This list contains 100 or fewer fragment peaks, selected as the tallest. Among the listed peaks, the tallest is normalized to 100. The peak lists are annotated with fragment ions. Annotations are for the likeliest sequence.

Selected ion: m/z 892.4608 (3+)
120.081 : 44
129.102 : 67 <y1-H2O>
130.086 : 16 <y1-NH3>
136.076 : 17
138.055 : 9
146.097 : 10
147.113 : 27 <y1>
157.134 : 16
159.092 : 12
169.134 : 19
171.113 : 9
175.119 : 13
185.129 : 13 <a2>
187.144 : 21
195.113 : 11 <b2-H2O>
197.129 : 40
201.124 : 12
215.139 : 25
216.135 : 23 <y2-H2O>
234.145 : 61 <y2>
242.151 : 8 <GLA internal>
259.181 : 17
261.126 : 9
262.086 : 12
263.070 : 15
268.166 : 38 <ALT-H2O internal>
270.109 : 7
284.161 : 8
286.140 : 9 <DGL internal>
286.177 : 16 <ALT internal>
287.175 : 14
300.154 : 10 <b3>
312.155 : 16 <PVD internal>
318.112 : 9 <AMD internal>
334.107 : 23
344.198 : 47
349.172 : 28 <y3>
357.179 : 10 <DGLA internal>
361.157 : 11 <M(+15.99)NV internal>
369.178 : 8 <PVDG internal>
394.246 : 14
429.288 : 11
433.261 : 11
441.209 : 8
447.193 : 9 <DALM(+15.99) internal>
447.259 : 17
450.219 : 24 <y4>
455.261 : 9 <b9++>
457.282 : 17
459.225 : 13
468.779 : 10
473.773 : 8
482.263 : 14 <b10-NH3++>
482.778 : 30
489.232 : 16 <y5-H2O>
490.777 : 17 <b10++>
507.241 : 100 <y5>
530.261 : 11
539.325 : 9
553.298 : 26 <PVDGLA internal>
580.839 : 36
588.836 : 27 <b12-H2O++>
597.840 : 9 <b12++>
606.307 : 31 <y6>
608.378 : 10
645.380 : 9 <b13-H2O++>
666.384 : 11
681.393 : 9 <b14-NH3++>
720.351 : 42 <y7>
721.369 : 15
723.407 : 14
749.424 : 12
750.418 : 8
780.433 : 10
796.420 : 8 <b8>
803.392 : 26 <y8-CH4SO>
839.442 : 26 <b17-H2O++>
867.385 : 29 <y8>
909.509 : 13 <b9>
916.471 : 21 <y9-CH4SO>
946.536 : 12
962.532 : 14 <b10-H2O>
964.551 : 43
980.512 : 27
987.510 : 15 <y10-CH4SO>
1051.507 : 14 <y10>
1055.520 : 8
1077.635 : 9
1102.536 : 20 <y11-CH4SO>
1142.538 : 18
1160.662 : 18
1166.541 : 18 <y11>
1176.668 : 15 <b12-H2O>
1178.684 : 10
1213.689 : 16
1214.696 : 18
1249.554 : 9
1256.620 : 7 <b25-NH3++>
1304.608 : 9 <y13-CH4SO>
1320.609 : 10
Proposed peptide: (+42.01)-LGSKPVDGLALTLAMDALM(+15.99)NVGTDSK, likely

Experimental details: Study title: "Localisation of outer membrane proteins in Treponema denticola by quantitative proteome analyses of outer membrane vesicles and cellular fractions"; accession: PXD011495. The sample under study is from Treponema denticola ATCC 35405. Recorded for this sample: strain: ATCC 35405. Proteolysis was carried out with trypsin. Tandem mass spectra were obtained on Q Exactive by means of HCD fragmentation.